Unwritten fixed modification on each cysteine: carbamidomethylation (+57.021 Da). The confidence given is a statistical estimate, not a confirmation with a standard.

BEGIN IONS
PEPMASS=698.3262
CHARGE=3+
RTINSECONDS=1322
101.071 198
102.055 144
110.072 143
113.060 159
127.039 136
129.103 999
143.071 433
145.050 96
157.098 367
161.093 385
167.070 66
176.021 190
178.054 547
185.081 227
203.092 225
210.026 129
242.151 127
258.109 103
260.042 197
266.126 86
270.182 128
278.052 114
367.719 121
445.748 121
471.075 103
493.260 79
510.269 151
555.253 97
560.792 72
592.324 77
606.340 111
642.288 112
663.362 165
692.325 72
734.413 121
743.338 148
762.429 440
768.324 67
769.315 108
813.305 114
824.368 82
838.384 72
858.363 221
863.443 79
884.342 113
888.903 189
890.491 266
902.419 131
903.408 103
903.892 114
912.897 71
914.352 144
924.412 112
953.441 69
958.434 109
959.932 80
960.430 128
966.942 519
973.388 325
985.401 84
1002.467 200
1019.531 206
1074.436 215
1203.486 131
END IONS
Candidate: GVLQGHAVQETDDTSHQEAA 99%
Molecular formula: C85H133N27O35; Theoretical neutral mass: 2091.9457 Da; Precursor mass error: +5.3 ppm; Matched intensity: 61%; Cleavages seen: 16 of 19; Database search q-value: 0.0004; Precursor neutral mass: 2091.957 Da; Residues the ladder does not order: G1-V2, Q4-H6
Ions assigned:
129.103,a2
966.942,b18++
762.429,b8
161.093,y2
157.098,b2
973.388,y9
890.491,b9
858.363,y8
1074.436,y10
1019.531,b10
1002.467,b19++
101.071,imm. Q
663.362,b7
510.269,b10++
743.338,y7
102.055,imm. E
110.072,imm. H
1203.486,y11
902.419,b17++
270.182,b3
960.430,y18-NH3++
242.151,int. LQ
445.748,b9++
903.892,y17-NH3++
642.288,y6
958.434,b18-NH3++
258.109,int. QE
555.253,y5
266.126,int. HQ
959.932,y18-H2O++
592.324,b6
560.792,b11++
838.384,b16++
692.325,precursor-H2O+++

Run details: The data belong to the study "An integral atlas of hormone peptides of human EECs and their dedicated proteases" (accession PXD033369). Taxon: Homo sapiens. Experimental condition: genotype: wild type. Enzyme field: none; sample not digested. The experiment used Orbitrap Exploris 480 as its mass spectrometer.